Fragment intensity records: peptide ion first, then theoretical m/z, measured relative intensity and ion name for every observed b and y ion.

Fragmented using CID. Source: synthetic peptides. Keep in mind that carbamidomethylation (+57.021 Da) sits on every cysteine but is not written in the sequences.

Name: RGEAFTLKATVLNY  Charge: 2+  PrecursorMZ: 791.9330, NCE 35
296.12(7.6) "y2"
343.17(6.3) "b3"
388.21(0.3) "b7^2"
409.21(8.5) "y3"
414.21(7.1) "b4"
452.26(3.0) "b8^2"
461.27(1.2) "y8^2"
487.77(8.0) "b9^2"
538.30(5.9) "b10^2"
561.28(25.6) "b5"
587.83(8.8) "b11^2"
609.32(6.6) "y5"
644.37(28.1) "b12^2"
662.33(26.5) "b6"
680.36(3.9) "y6"
685.37(5.8) "y12^2"
701.40(40.3) "b13^2"
775.41(100.0) "b7"
808.46(9.5) "y7"
903.50(54.0) "b8"
921.54(3.7) "y8"
974.54(31.4) "b9"
1022.59(2.8) "y9"
1075.59(13.8) "b10"
1169.66(1.2) "y10"
1174.66(41.2) "b11"
1240.69(2.4) "y11"
1287.74(13.5) "b12"
1369.74(0.3) "y12"
1401.78(0.3) "b13"
1426.76(0.6) "y13"

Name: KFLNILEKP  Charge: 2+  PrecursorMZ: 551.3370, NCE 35
244.17(9.2) "y2"
252.15(0.2) "b4^2"
276.17(4.2) "b2"
357.21(2.0) "y6^2"
365.24(0.9) "b6^2"
373.21(4.6) "y3"
389.25(4.1) "b3"
429.76(2.2) "b7^2"
486.29(14.0) "y4"
487.29(5.7) "y8^2"
493.81(17.2) "b8^2"
503.30(14.0) "b4"
599.38(9.7) "y5"
616.38(17.5) "b5"
713.42(10.3) "y6"
729.47(26.7) "b6"
826.50(16.7) "y7"
858.51(100.0) "b7"
973.57(40.8) "y8"
986.60(87.7) "b8"

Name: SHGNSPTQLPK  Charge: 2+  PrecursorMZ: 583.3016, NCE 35
225.10(39.1) "b2"
242.10(0.8) "b5^2"
244.17(17.6) "y2"
282.12(6.9) "b3"
341.15(1.0) "b7^2"
342.21(0.3) "y6^2"
357.25(6.4) "y3"
396.16(7.0) "b4"
405.18(0.1) "b8^2"
442.75(0.6) "y8^2"
461.72(0.2) "b9^2"
471.26(0.5) "y9^2"
483.19(11.0) "b5"
485.31(2.6) "y4"
510.25(3.4) "b10^2"
539.79(22.6) "y10^2"
586.36(0.1) "y5"
681.30(3.2) "b7"
683.41(17.7) "y6"
770.44(12.3) "y7"
809.35(7.4) "b8"
884.48(14.5) "y8"
922.44(40.4) "b9"
941.51(100.0) "y9"
1019.49(6.6) "b10"

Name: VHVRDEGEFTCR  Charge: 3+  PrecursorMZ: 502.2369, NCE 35
168.08(0.1) "y2^2"
168.61(0.1) "b3^2"
175.12(1.0) "y1"
237.13(25.1) "b2"
246.66(0.6) "b4^2"
292.14(4.2) "y4^2"
304.17(4.8) "b5^2"
335.15(3.8) "y2"
336.20(4.5) "b3"
356.66(0.5) "y5^2"
368.69(6.0) "b6^2"
385.17(0.1) "y6^2"
397.20(3.0) "b7^2"
436.20(13.7) "y3"
449.69(0.1) "y7^2"
461.72(25.7) "b8^2"
492.30(0.4) "b4"
507.20(0.1) "y8^2"
535.26(7.1) "b9^2"
583.27(19.0) "y4"
585.25(20.0) "y9^2"
585.78(20.0) "b10^2"
607.33(1.0) "b5"
634.79(100.0) "y10^2"
665.80(0.6) "b11^2"
703.32(17.5) "y11^2"
712.31(2.2) "y5"
736.37(1.5) "b6"
769.33(4.4) "y6"
793.40(1.6) "b7"
898.37(2.3) "y7"
922.44(4.6) "b8"
1013.40(0.7) "y8"
1069.51(0.5) "b9"
1170.55(0.1) "b10"

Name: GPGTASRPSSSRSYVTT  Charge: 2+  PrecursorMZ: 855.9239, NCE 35
313.15(2.1) "b4"
320.18(1.2) "y3"
362.69(0.4) "b8^2"
384.19(1.6) "b5"
406.21(0.6) "b9^2"
450.72(0.6) "y8^2"
471.22(2.0) "b6"
483.24(0.7) "y4"
493.24(1.1) "b11^2"
494.24(1.2) "y9^2"
542.77(1.2) "y10^2"
570.28(4.3) "y5"
571.29(30.4) "b12^2"
614.81(25.0) "b13^2"
620.82(5.1) "y11^2"
627.32(44.0) "b7"
664.33(10.5) "y12^2"
696.34(15.1) "b14^2"
699.85(8.5) "y13^2"
726.38(7.4) "y6"
745.87(17.7) "b15^2"
750.38(9.7) "y14^2"
778.89(25.5) "y15^2"
796.39(76.4) "b16^2"
811.41(13.1) "b9"
813.41(8.1) "y7"
827.41(7.3) "y16^2"
898.44(3.7) "b10"
900.44(3.5) "y8"
985.47(4.5) "b11"
987.47(3.8) "y9"
1084.53(100.0) "y10"
1141.57(3.0) "b12"
1240.63(0.5) "y11"
1327.66(0.9) "y12"
1391.67(0.1) "b14"
1398.70(0.3) "y13"
1499.74(0.1) "y14"
1591.78(0.3) "b16"

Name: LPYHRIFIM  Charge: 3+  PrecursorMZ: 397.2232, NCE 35
150.06(7.0) "y1"
211.14(0.4) "b2"
256.14(0.2) "b4^2"
263.14(1.2) "y2"
334.19(0.5) "b5^2"
340.20(0.3) "y5^2"
374.21(0.5) "b3"
390.73(0.9) "b6^2"
408.73(0.5) "y6^2"
410.21(0.1) "y3"
464.26(9.2) "b7^2"
490.26(1.9) "y7^2"
511.27(0.1) "b4"
520.81(100.0) "b8^2"
523.29(0.1) "y4"
538.79(12.9) "y8^2"
667.37(0.3) "b5"
679.40(0.2) "y5"
780.45(0.3) "b6"
816.45(0.1) "y6"
927.52(0.4) "b7"

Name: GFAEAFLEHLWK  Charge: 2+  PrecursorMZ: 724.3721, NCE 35
205.10(1.4) "b2"
276.13(8.2) "b3"
333.19(34.6) "y2"
405.18(10.7) "b4"
413.23(47.8) "y6^2"
446.28(21.1) "y3"
476.21(6.6) "b5"
486.77(9.3) "y7^2"
522.29(16.0) "y8^2"
558.28(9.5) "b10^2"
583.34(35.1) "y4"
586.81(19.8) "y9^2"
622.33(50.6) "y10^2"
623.28(15.2) "b6"
651.32(38.8) "b11^2"
695.86(100.0) "y11^2"
712.38(37.0) "y5"
736.37(6.2) "b7"
825.46(34.6) "y6"
865.41(17.1) "b8"
972.53(72.2) "y7"
1002.47(30.2) "b9"
1043.57(44.9) "y8"
1115.55(93.8) "b10"
1172.61(17.0) "y9"
1243.65(10.1) "y10"
1301.63(43.5) "b11"

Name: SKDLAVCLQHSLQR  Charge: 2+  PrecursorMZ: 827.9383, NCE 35
303.18(3.3) "y2"
331.16(5.1) "b3"
387.69(0.8) "b7^2"
416.26(6.3) "y3"
441.25(0.6) "y7^2"
444.24(5.2) "b8^2"
444.25(5.2) "b4"
503.29(32.5) "y4"
508.27(0.5) "b9^2"
515.28(7.6) "b5"
521.27(1.8) "y8^2"
570.80(4.1) "y9^2"
576.80(0.4) "b10^2"
606.32(6.2) "y10^2"
614.35(18.1) "b6"
620.31(0.5) "b11^2"
640.35(45.7) "y5"
662.86(38.7) "y11^2"
720.37(31.7) "y12^2"
740.88(2.3) "b13^2"
768.41(31.2) "y6"
774.38(8.7) "b7"
784.42(4.9) "y13^2"
881.50(24.9) "y7"
887.47(9.7) "b8"
1015.52(14.2) "b9"
1041.53(100.0) "y8"
1140.59(55.2) "y9"
1152.58(25.5) "b10"
1211.63(31.9) "y10"
1239.61(5.8) "b11"
1324.72(7.1) "y11"
1352.70(4.8) "b12"
1439.74(3.4) "y12"
1480.76(8.7) "b13"

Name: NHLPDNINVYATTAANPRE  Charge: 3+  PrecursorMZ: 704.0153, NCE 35
201.11(0.5) "y3^2"
252.11(1.7) "b2"
258.13(2.9) "y4^2"
289.14(0.5) "b5^2"
304.16(3.0) "y2"
329.17(1.0) "y6^2"
346.16(1.3) "b6^2"
365.19(5.5) "b3"
401.21(39.9) "y3"
430.22(2.7) "y8^2"
459.73(5.8) "b8^2"
462.25(8.2) "b4"
465.74(2.7) "y9^2"
509.26(14.7) "b9^2"
515.26(42.7) "y4"
547.27(8.0) "y10^2"
577.27(4.1) "b5"
586.29(69.6) "y5"
590.79(8.0) "b10^2"
626.31(19.4) "b11^2"
653.82(11.4) "y12^2"
657.33(32.3) "y6"
676.83(99.9) "b12^2"
727.36(16.4) "b13^2"
758.38(19.9) "y7"
762.88(35.6) "b14^2"
767.39(13.8) "y14^2"
798.39(90.5) "b15^2"
804.40(10.2) "b7"
824.90(11.7) "y15^2"
855.42(100.0) "b16^2"
859.43(16.4) "y8"
873.43(8.4) "y16^2"
903.94(11.8) "b17^2"
918.44(11.2) "b8"
929.97(7.6) "y17^2"
930.46(12.7) "y9"
981.99(52.0) "b18^2"
998.50(3.0) "y18^2"
1017.51(10.9) "b9"
1093.53(3.1) "y10"
1180.57(4.5) "b10"
1251.61(2.1) "b11"
1306.64(0.2) "y12"
1352.66(0.3) "b12"
1453.71(0.5) "b13"
1533.77(0.4) "y14"
1648.79(0.3) "y15"

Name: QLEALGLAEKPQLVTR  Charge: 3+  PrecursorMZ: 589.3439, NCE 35
175.12(0.5) "y1"
188.12(0.1) "y3^2"
242.15(1.7) "b2"
244.66(0.1) "y4^2"
276.17(1.1) "y2"
357.22(7.5) "y6^2"
371.19(1.8) "b3"
375.24(1.4) "y3"
421.27(8.5) "y7^2"
442.23(1.0) "b4"
485.79(8.3) "y8^2"
488.32(3.7) "y4"
521.31(73.8) "y9^2"
527.30(0.6) "b10^2"
555.31(2.6) "b5"
577.85(22.9) "y10^2"
606.36(100.0) "y11^2"
612.34(0.7) "b6"
616.38(1.5) "y5"
639.86(0.1) "b12^2"
662.90(13.6) "y12^2"
696.40(0.4) "b13^2"
698.42(18.3) "y13^2"
713.43(30.3) "y6"
725.42(0.8) "b7"
745.93(0.2) "b14^2"
762.94(50.0) "y14^2"
796.46(4.7) "b8"
819.48(1.8) "y15^2"
841.53(2.0) "y7"
925.50(0.5) "b9"
970.57(1.3) "y8"
1041.61(0.8) "y9"
1053.59(0.3) "b10"
1150.65(0.1) "b11"
1154.69(0.1) "y10"
1211.71(0.1) "y11"
1324.79(0.1) "y12"

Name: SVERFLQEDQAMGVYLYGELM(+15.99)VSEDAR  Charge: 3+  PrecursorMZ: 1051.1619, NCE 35
310.16(5.6) "b5^2"
316.15(2.3) "b3"
361.18(8.8) "y3"
412.18(1.1) "y7^2"
472.25(5.3) "b4"
490.23(25.7) "y4"
495.26(3.0) "b8^2"
533.25(8.4) "y9^2"
577.26(43.9) "y5"
616.80(6.0) "b10^2"
619.32(11.4) "b5"
652.32(7.2) "b11^2"
676.33(38.8) "y6"
699.83(14.4) "y12^2"
732.40(17.3) "b6"
746.35(9.7) "b13^2"
781.36(25.2) "y13^2"
795.88(19.2) "b14^2"
823.36(44.4) "y7"
859.41(16.4) "y15^2"
860.46(16.0) "b7"
877.41(38.7) "b15^2"
924.93(70.2) "y16^2"
933.96(68.1) "b16^2"
936.45(70.5) "y8"
960.45(31.2) "y17^2"
989.51(25.0) "b8"
1015.49(81.5) "b17^2"
1024.48(38.4) "y18^2"
1044.00(4.7) "b18^2"
1065.49(32.9) "y9"
1104.53(14.0) "b9"
1108.52(30.2) "b19^2"
1122.51(95.3) "y10"
1146.51(15.5) "y20^2"
1165.06(29.0) "b20^2"
1210.54(11.1) "y21^2"
1232.59(27.2) "b10"
1238.58(83.8) "b21^2"
1267.08(10.7) "y22^2"
1285.57(70.2) "y11"
1288.11(100.0) "b22^2"
1303.63(25.5) "b11"
1331.63(81.4) "b23^2"
1340.62(8.3) "y23^2"
1396.15(27.4) "b24^2"
1398.66(25.6) "y12"
1418.67(15.7) "y24^2"
1434.67(15.3) "b12"
1453.66(22.3) "b25^2"
1489.18(36.8) "b26^2"
1491.69(16.2) "b13"
1532.72(10.2) "y26^2"
1561.72(23.1) "y13"
1590.76(17.7) "b14"
1660.79(1.4) "y14"
1753.82(4.2) "b15"
1866.91(8.9) "b16"
1919.89(1.2) "y17"

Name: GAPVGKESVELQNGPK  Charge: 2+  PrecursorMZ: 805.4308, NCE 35
226.12(1.1) "b3"
244.17(3.1) "y2"
301.19(0.4) "y3"
325.19(0.2) "b4"
382.21(0.1) "b5"
413.23(0.3) "b9^2"
415.23(0.5) "y4"
477.75(2.3) "b10^2"
486.26(1.4) "y9^2"
510.30(2.1) "b6"
534.29(0.3) "b11^2"
543.29(1.0) "y5"
614.83(0.6) "y11^2"
639.35(4.0) "b7"
643.34(0.5) "y12^2"
655.34(4.5) "b13^2"
656.37(17.7) "y6"
683.85(2.1) "b14^2"
692.88(1.5) "y13^2"
726.38(1.2) "b8"
732.38(1.5) "b15^2"
741.40(13.1) "y14^2"
785.42(0.4) "y7"
954.49(100.0) "b10"
971.52(0.2) "y9"
1067.57(0.7) "b11"
1100.56(0.2) "y10"
1228.65(0.1) "y11"
1366.70(13.0) "b14"
1463.75(0.6) "b15"
1481.80(0.2) "y14"